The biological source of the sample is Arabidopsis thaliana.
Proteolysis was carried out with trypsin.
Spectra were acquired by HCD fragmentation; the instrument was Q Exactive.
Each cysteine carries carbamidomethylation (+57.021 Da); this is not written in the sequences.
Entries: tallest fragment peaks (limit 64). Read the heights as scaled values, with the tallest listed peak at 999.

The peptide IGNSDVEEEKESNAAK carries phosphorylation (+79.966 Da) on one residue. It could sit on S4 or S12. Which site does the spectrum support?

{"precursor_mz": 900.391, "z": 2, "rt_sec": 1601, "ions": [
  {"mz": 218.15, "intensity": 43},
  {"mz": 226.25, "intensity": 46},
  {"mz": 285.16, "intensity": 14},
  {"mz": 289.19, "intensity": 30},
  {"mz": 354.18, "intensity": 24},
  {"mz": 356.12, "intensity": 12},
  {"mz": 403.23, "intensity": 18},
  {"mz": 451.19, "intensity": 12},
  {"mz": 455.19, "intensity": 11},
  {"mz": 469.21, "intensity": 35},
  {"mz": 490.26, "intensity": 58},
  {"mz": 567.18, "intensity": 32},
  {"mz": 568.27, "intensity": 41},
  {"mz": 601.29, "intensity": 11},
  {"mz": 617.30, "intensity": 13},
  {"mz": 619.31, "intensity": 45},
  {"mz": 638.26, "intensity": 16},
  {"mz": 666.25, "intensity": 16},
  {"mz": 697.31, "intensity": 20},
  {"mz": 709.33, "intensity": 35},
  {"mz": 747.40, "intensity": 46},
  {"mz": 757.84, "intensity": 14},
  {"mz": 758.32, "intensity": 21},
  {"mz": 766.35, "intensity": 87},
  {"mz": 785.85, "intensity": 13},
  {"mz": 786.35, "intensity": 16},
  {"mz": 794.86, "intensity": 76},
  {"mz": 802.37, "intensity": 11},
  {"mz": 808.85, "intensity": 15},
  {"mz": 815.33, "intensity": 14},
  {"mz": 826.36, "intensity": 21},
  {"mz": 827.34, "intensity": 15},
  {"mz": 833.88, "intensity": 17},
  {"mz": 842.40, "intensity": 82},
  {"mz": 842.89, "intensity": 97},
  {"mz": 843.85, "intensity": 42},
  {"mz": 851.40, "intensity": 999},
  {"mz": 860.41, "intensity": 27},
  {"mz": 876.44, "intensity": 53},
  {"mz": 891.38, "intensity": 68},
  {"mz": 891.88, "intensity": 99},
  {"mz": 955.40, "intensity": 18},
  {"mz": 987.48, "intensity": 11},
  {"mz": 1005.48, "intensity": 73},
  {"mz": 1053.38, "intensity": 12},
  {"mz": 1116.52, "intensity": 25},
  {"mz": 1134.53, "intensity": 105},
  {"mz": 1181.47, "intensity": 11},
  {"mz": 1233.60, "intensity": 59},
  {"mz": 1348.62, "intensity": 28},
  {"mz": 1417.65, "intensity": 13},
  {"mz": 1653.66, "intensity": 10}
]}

S4 carries the modification: IGNS(ph)DVEEEKESNAAK. Compatible with y9+ at 1005.48, y10+ at 1134.53 and y11+ at 1233.60: S4. Not compatible: S12.

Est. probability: 99%
Annotated peaks:
218.15 → y2+
285.16 → b3+
289.19 → y3+
354.18 → b4-H3PO4+
403.23 → y4+
469.21 → b5-H3PO4+
490.26 → y5+
567.18 → b5+
568.27 → b6-H3PO4+
601.29 → y6-H2O+
617.30 → y11++
619.31 → y6+
638.26 → a6+
666.25 → b6+
697.31 → b7-H3PO4+
709.33 → y13-H3PO4++
747.40 → y7+
758.32 → y13++
766.35 → y14-H3PO4++
794.86 → y15-H3PO4++
815.33 → y14++
826.36 → b8-H3PO4+
827.34 → b15++
843.85 → y15++
851.40 → precursor-H3PO4++
876.44 → y8+
891.38 → precursor-H2O++
891.88 → precursor-NH3++
955.40 → b9-H3PO4+
987.48 → y9-H2O+
1005.48 → y9+
1053.38 → b9+
1116.52 → y10-H2O+
1134.53 → y10+
1181.47 → b10+
1233.60 → y11+
1348.62 → y12+
1417.65 → y13-H3PO4+
1653.66 → b15+